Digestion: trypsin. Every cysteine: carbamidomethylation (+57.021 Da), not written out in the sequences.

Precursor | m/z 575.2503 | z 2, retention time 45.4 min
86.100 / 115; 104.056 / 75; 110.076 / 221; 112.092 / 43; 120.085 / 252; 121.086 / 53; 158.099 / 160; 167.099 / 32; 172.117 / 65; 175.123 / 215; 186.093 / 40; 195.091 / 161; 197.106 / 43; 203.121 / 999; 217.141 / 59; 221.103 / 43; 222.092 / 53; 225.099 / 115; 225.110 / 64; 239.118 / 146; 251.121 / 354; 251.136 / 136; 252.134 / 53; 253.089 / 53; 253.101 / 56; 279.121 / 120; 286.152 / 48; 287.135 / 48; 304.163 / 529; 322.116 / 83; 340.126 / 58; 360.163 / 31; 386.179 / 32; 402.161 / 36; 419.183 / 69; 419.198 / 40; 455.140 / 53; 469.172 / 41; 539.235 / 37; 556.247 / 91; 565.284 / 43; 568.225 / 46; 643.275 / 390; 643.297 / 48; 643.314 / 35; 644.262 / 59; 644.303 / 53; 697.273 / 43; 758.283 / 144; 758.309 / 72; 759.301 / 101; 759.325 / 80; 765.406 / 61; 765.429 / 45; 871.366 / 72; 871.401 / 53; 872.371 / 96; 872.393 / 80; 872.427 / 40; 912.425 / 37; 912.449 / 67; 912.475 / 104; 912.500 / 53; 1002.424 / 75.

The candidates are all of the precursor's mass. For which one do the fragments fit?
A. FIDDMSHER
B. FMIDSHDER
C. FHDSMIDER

Which one? B, FMIDSHDER. Totals of matched b and y ions: 2 for A, 8 for B and 3 for C.

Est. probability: 99%
Interpreted peaks: 304.16 is y2; 643.28 is y5; 251.12 is a2; 279.12 is b2; 556.25 is y4; 322.12 is int DSH-18; 1002.42 is y8; 758.31 is y6; 419.18 is y3; 340.13 is int DSH; 871.40 is y7; 286.15 is y2-18; 287.14 is y2-17; 469.17 is int SHDE; 402.16 is y3-17